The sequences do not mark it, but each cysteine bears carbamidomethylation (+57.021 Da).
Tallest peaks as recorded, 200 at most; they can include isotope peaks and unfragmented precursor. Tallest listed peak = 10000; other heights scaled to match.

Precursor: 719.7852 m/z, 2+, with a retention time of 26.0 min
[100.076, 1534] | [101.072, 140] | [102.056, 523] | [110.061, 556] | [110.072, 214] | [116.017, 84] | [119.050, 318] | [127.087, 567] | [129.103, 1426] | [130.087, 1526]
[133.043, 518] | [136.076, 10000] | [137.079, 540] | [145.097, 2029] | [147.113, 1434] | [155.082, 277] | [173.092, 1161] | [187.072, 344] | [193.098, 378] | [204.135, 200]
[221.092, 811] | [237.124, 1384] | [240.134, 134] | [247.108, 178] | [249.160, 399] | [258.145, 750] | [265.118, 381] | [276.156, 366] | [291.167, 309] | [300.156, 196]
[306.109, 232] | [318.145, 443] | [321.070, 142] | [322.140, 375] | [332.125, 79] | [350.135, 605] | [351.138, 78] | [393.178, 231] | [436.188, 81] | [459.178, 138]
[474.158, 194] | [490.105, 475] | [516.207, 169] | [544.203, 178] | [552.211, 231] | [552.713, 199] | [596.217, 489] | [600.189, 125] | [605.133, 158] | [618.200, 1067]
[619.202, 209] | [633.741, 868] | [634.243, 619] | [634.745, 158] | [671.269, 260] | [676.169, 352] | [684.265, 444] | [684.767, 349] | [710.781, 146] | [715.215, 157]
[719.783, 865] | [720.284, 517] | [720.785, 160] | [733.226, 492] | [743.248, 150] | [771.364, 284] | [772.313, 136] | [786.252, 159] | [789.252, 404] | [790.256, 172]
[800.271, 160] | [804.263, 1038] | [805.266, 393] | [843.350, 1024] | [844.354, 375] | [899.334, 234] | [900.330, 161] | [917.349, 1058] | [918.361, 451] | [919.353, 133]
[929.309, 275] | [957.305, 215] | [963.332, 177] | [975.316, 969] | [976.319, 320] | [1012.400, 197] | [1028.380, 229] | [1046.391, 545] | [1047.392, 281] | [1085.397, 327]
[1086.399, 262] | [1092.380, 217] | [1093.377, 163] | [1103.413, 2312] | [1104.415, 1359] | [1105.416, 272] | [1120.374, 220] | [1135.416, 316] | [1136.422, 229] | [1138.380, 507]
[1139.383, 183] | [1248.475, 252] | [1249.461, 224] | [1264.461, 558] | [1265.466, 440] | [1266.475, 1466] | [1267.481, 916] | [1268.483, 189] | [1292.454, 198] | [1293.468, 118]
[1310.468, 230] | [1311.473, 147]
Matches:
1. ATYGELADCCEK + a sodium ion in place of a proton (+21.982 Da) (site open) (fairly high, 90%)
Neutral mass: 1437.556 Da
Matched peaks:
147.113,y1
276.156,y2
436.188,y3
596.217,y4
733.226,y5
804.263,y6
917.349,y7
459.178,y7^2
1046.391,y8
1103.413,y9
552.211,y9^2
1266.475,y10
633.741,y10^2
684.265,y11^2
173.092,b2
393.178,b4
843.350,b8
1292.454,b11
129.103,y1-H2O
130.087,y1-NH3
258.145,y2-H2O
715.215,y5-H2O
786.252,y6-H2O
899.334,y7-H2O
1028.380,y8-H2O
1085.397,y9-H2O
1248.475,y10-H2O
155.082,b2-H2O
318.145,b3-H2O
145.097,a2
1264.461,a11
710.781,p-H2O^2
719.783,p^2
187.072,int(GE)
193.098,int(YG-CO)
221.092,int(YG)
237.124,int(TY-CO)
247.108,int(TY-H2O)
265.118,int(TY)
300.156,int(GEL)
321.070,int(CC)
322.140,int(TYG)
332.125,int(YGE-H2O)
350.135,int(YGE)
102.056,immonium E
133.043,immonium C(cam)
136.076,immonium Y
137.079,immonium Y+i
351.138,int(YGE)+i
552.713,y9^2+i
634.243,y10^2+i
634.745,y10^2+2i
684.767,y11^2+i
720.284,p^2+i
720.785,p^2+2i
805.266,y6+i
844.354,b8+i
900.330,y7-H2O+i
1047.392,y8+i
1086.399,y9-H2O+i
1104.415,y9+i
1105.416,y9+2i
1265.466,a11+i
1267.481,y10+i
1268.483,y10+2i
1293.468,b11+i

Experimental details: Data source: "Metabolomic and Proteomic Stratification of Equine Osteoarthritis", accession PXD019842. The sample derives from Equus caballus. Sample conditions: material: synovial fluid; extract: native (no depletion). Cleavage enzyme: trypsin. Measurements were performed with Q Exactive as the instrument.